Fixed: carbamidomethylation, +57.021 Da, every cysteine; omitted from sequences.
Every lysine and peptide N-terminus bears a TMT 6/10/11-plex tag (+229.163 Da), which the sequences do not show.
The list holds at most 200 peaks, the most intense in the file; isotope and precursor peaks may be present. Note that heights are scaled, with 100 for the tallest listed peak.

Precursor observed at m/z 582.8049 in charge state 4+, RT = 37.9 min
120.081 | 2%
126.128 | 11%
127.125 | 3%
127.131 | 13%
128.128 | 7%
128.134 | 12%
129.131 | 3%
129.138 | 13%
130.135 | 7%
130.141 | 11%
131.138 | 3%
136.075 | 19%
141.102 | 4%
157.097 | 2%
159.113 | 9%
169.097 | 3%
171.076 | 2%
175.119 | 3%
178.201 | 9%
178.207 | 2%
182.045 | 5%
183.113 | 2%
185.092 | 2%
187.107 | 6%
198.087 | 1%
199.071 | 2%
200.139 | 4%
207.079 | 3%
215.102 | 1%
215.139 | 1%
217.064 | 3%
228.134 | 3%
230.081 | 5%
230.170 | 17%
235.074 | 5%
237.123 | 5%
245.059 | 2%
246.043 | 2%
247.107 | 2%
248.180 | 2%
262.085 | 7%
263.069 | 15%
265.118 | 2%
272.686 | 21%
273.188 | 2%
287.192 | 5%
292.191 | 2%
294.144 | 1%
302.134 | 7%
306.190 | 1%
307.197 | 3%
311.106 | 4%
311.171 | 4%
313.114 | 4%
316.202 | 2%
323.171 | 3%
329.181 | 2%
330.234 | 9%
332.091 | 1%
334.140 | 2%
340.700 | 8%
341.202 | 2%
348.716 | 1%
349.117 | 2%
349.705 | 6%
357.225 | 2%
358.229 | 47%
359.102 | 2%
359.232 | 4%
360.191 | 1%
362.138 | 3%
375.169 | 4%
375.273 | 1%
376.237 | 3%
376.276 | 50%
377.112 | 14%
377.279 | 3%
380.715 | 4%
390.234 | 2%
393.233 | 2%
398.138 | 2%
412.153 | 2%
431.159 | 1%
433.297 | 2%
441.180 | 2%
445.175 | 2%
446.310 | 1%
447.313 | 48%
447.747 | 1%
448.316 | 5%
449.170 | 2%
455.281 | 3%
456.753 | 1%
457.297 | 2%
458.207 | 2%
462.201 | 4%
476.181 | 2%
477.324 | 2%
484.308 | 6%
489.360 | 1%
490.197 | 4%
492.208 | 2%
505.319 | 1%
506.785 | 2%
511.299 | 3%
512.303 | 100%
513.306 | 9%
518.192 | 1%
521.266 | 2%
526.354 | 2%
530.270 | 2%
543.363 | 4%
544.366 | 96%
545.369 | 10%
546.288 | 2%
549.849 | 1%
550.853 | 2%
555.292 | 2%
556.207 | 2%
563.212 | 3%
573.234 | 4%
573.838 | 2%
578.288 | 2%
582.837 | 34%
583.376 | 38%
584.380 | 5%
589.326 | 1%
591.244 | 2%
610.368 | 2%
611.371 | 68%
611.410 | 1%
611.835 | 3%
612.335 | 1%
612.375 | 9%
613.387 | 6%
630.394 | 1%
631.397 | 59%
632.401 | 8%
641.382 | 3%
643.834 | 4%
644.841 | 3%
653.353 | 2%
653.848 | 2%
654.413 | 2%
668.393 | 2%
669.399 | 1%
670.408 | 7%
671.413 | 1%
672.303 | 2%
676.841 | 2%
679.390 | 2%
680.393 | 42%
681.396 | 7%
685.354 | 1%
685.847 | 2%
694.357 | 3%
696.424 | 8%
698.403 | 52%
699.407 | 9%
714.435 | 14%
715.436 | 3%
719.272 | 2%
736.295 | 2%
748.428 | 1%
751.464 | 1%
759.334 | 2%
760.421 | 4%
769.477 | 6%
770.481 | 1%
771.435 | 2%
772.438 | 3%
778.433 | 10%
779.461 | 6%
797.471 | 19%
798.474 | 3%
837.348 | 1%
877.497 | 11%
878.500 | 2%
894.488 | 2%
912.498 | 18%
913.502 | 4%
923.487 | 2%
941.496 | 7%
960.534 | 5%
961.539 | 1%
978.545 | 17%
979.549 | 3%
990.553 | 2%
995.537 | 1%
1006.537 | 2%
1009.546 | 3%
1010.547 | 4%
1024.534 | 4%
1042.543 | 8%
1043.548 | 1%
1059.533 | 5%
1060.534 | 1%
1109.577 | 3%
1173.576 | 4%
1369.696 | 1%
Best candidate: GAPGVSVDM[Oxidation]NITYM[Oxidation]SPAK
Confidence in the match: secure, 99%
Mods: oxidation on M9 and oxidation on M14; Formula: C95[13C]8H168N22[15N]2O32S2; Error: -0.1 ppm; Explained intensity: 81%; Observed mass: 2327.190 Da; Order taken from the database: none
What each peak is: b4 at 512.30; y3 at 544.37; b5 at 611.37; y4 at 631.40; b6 at 698.40; y1 at 376.28; y2 at 447.31; b2 at 358.23; b6-H2O at 680.39; a5 at 583.38; y3++ at 272.69; imm(Y) at 136.08; b7 at 797.47; b8 at 912.50; tag ion at 230.17; y7-CH4SO at 978.55; internal DM[Oxidation] at 263.07; internal DM[Oxidation]N at 377.11; y5-CH4SO at 714.44; reporter ion at 129.14; reporter ion at 127.13; reporter ion at 128.13; reporter ion at 130.14; y6-CH4SO at 877.50; reporter ion at 126.13; y3 isotope at 545.37; y5 at 778.43; b4 isotope at 513.31; a2 at 330.23; internal VS-CO at 159.11; b6 isotope at 699.41; y7 at 1042.54; y4 isotope at 632.40; b6-H2O isotope at 681.40; reporter ion at 130.14; internal SVD at 302.13; y6 at 941.50; internal M[Oxidation]N at 262.09; a6 at 670.41; reporter ion at 128.13; a7 at 769.48; a4 at 484.31; internal VS at 187.11; b7-H2O at 779.46; y4-H2O at 613.39; b9 at 1059.53; b1 at 287.19; a5 isotope at 584.38; internal TY-CO at 237.12; y2 isotope at 448.32; internal M[Oxidation]S at 235.07; y5-H2O at 760.42; internal AP-CO at 141.10; internal YM[Oxidation] at 311.11; internal NIT-H2O at 311.17; internal DM[Oxidation]NI at 490.20; y7-H2O at 1024.53; internal M[Oxidation]NI at 375.17; y5-H2O++ at 380.72; b8 isotope at 913.50; b2 isotope at 359.23; b10 at 1173.58; internal NI-CO at 200.14; internal M[Oxidation]S-CO at 207.08; y1 isotope at 377.28; b7 isotope at 798.47; internal M[Oxidation]S-H2O at 217.06; internal NI at 228.13; b3 at 455.28; reporter ion at 129.13; reporter ion at 127.13; y5-CH4SO isotope at 715.44; internal VDM[Oxidation] at 362.14; y7-CH4SO isotope at 979.55; y4-H2O++ at 307.20; b10-CH4SO at 1109.58; reporter ion at 131.14; internal AP at 169.10; internal GV at 157.10; y6-CH4SO isotope at 878.50; y3-H2O at 526.35; y4++ at 316.20; internal YM[Oxidation]S at 398.14; y3++ isotope at 273.19; y6-H2O at 923.49; internal TY at 265.12; internal SP at 185.09; internal SVDM[Oxidation] at 449.17; b8-H2O at 894.49; internal TY-H2O at 247.11; internal NIT at 329.18; internal TYM[Oxidation] at 412.15; internal VDM[Oxidation]N at 476.18; b9 isotope at 1060.53; a7 isotope at 770.48; y7 isotope at 1043.55; internal IT at 215.14; internal VD at 215.10; b12-H2O at 1369.70; a6 isotope at 671.41; b9-CH4SO at 995.54

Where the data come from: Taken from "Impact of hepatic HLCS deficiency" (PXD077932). Source species: Mus musculus. Sample conditions: run type: fraction series; material: liver; genotype: Hlcs floxed; time: 24 h fasted; tmt mix: eGFP-injected control and iCre-injected Hlcs liver knockout; fraction: 2. Enzyme: trypsin. Fragment spectra were generated by HCD and measured on Orbitrap Fusion Lumos.